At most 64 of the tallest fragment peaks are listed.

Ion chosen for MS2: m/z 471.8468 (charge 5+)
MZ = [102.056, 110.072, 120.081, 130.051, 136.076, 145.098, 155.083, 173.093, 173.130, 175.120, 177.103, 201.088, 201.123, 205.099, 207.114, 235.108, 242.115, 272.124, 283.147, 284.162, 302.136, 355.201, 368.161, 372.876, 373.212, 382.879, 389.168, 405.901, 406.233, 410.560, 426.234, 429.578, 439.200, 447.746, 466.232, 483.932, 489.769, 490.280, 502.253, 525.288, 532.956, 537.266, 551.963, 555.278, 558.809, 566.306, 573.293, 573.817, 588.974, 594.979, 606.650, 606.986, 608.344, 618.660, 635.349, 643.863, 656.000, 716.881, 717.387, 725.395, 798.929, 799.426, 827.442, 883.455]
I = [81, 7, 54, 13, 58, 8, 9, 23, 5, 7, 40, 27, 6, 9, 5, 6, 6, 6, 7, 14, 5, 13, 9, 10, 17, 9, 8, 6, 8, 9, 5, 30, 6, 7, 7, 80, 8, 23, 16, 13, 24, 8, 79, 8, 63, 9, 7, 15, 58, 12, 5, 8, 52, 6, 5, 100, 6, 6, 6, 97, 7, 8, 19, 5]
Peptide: LSTAEAEGFYAVHKERPFFR (very strong)
PTMs: none
Theoretical neutral mass: 2354.1808 Da
Precursor error: +7.1 ppm
Explained intensity: 85%
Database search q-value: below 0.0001
Residues whose order the peaks leave open: L1-S2, T3-A4, E15-F19
Annotation: 643.86 (y10^2), 725.40 (y11^2), 102.06 (Imm-E), 483.93 (y11^3), 551.96 (y13^3), 558.81 (y8^2), 136.08 (Imm-Y), 120.08 (Imm-F), 608.34 (y9^2), 177.10 (internal GF-CO), 429.58 (y10^3), 201.09 (internal AE), 532.96 (y12^3), 490.28 (y7^2), 173.09 (internal TA), 827.44 (y13^2), 373.21 (b4), 502.25 (b5), 284.16 (b3-H2O), 355.20 (b4-H2O), 594.98 (y14^3), 372.88 (y8^3), 155.08 (internal TA-H2O), 368.16 (internal GFY), 205.10 (internal GF), 389.17 (internal STAE), 555.28 (b6-H2O), 145.10 (internal TA-CO), 406.23 (y9^3 isotope), 799.43 (y12^2 isotope), 573.29 (b6), 110.07 (Imm-H), 175.12 (y1), 798.93 (y12^2), 235.11 (internal YA), 439.20 (internal GFYA), 272.12 (internal AEA), 201.12 (b2), 717.39 (y11-NH3^2 isotope), 716.88 (y11-NH3^2), 405.90 (y9^3), 618.66 (y15^3), 426.23 (y6^2), 173.13 (a2), 635.35 (y10-NH3^2), 207.11 (internal YA-CO), 302.14 (internal TAE), 883.46 (y14-NH3^2)

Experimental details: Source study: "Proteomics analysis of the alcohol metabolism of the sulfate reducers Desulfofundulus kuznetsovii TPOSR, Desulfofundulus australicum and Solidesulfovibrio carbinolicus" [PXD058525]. Recorded for this sample: material: cells; genotype: wild type; treatment: electron donor: ethanol; dose: 20 mM; medium: sulfate basal medium with cobalt and vitamin B12; time: mid-exponential phase. The protease here was trypsin. Spectra from Orbitrap Exploris 480, fragmentation method HCD.